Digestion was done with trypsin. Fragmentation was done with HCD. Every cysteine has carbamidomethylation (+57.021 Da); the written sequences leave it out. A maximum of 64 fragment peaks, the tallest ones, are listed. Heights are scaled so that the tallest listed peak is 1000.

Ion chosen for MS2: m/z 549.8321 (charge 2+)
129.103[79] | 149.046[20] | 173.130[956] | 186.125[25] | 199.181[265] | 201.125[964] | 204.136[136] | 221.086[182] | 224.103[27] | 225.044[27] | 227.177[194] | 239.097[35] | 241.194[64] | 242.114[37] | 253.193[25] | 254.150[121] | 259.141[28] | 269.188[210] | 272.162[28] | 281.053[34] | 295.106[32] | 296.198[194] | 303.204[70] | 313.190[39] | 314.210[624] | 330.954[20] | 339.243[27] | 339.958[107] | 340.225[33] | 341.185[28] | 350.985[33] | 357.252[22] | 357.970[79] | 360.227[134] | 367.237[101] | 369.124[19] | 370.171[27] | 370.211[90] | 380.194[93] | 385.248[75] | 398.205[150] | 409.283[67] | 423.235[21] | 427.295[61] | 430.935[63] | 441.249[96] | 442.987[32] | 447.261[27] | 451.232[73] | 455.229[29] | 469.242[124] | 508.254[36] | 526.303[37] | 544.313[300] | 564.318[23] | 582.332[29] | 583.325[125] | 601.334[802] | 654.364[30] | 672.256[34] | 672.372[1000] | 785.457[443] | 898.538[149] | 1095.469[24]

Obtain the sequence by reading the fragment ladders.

The neutral mass of the precursor (m/z 549.8321, 2+) is 1097.650 Da.

Reading the y ions from the C-terminus, with water plus a proton (19.018) as the start:
y2 204.136: +185.118 = possibly G + K
y3 303.204: +99.068 = V
y4 360.227: +57.023 = G
y5 447.261: +87.034 = S
y6 544.313: +97.052 = P
y7 601.334: +57.021 = G
y8 672.372: +71.038 = A
y9 785.457: +113.085 = L/I
y10 898.538: +113.081 = L/I
Subtracting the last y ion from MH+: 200.12 = possibly L/I + S, or T + V

b series, N-terminal residue first, counted from a proton (1.007):
b2 201.125: +200.118 = possibly L/I + S, or T + V
b3 314.210: +113.085 = L/I
b4 427.295: +113.085 = L/I

Reading, N- to C-terminus: [gap 200.118]LLAGPSGV[gap 185.118] (unresolved stretches are given as masses). L stands for leucine or isoleucine, which have the same mass.

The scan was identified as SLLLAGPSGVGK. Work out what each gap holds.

- SL: calculated 200.116, observed 200.118
- GK: calculated 185.116, observed 185.118
Total: 1097.644 Da calculated, 1097.650 Da from the precursor.

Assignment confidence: firm, 99%
Interpreted peaks: y1-H2O = 129.103, a2 = 173.130, y2-H2O = 186.125, internal LL-CO = 199.181, b2 = 201.125, y2 = 204.136, internal GPS-H2O = 224.103, internal LL = 227.177, internal GPS = 242.114, b3-H2O = 296.198, y3 = 303.204, b3 = 314.210, internal PSGV = 341.185, y4 = 360.227, internal PSGVG = 398.205, b4-H2O = 409.283, b4 = 427.295, y5 = 447.261, y6-H2O = 526.303, y6 = 544.313, y7-H2O = 583.325, y7 = 601.334, y8-H2O = 654.364, y8 = 672.372, y9 = 785.457, y10 = 898.538